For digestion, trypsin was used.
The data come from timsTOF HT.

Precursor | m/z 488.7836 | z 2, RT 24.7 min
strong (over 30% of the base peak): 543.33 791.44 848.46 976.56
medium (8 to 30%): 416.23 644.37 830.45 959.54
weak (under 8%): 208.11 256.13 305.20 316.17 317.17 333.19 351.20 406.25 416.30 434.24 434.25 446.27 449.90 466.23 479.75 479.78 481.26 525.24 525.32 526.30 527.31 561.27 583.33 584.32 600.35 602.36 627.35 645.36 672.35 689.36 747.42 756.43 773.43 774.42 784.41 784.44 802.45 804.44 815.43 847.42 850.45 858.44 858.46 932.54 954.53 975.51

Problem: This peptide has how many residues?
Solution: Length: 9 residues.

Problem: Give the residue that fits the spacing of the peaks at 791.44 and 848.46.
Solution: A residue mass of 57.02, that of glycine (G), matches the observed gap of 57.02.

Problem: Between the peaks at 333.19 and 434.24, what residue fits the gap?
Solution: The gap equals 101.05 and corresponds to threonine (T), which has a residue mass of 101.05.

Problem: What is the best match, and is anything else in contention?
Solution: KGFTPASIR [very strong, 99%]

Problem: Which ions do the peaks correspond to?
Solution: 256.13 internal-PAS, 305.20 a3, 333.19 b3, 406.25 a4, 416.23 b4-H2O, 434.24 b4, 446.27 y4, 479.78 p-H2O++, 525.32 y5-H2O, 526.30 y5-NH3, 543.33 y5, 584.32 b6-H2O, 627.35 y6-NH3, 644.37 y6, 689.36 b7, 773.43 y7-H2O, 774.42 y7-NH3, 784.44 b8-H2O, 791.44 y7, 802.45 b8, 830.45 y8-H2O, 848.46 y8, 976.56 p